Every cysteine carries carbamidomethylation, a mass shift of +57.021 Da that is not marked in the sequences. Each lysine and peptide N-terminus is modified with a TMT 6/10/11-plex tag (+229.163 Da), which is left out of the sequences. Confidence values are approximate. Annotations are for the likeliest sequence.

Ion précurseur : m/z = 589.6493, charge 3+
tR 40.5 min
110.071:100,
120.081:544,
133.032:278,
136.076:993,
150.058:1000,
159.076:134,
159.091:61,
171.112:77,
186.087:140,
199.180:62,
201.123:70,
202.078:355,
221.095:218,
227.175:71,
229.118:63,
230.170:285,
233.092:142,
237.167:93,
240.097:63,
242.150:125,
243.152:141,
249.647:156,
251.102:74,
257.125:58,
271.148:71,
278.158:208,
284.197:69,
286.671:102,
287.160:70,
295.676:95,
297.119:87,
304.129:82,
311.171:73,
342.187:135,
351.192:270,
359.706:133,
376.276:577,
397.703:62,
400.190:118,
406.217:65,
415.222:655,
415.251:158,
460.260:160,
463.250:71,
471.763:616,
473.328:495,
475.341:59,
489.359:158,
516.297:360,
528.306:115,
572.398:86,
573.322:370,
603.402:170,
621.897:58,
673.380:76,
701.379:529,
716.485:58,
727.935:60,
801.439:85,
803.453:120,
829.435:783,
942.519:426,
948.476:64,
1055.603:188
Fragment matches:
- 136.076: Imm-Y
- 150.058: y1
- 221.095: y2
- 230.170: tag ion
- 242.150: int LGA
- 284.197: int LLG
- 415.251: b2
- 516.297: b3
- 573.322: b4
- 673.380: a5
- 701.379: b5
- 801.439: a6
- 829.435: b6
- 942.519: b7
- 1055.603: b8
Candidate: GQTGQQLLLGAYSAM (prob. 99%)
Mods: only the fixed ones
Elemental formula: C74[13C]4H128N19[15N]O24S
Monoisotopic mass: 1765.9236 Da
Mass error: +1.4 ppm
Bond coverage: 9 of 14
Neutral mass: 1765.926 Da
Cleavage: one end was not made by the enzyme
Order not shown by the fragments: G1-Q2, L9-S13

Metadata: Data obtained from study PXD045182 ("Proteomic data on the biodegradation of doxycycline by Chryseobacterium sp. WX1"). Sample from Chryseobacterium sp. P567. Conditions of this sample: strain: WX1; material: cells; time: 24 h; medium: doxycycline degradation medium. Digestion: trypsin. Mass spectrometer Orbitrap Exploris 480, fragmentation HCD.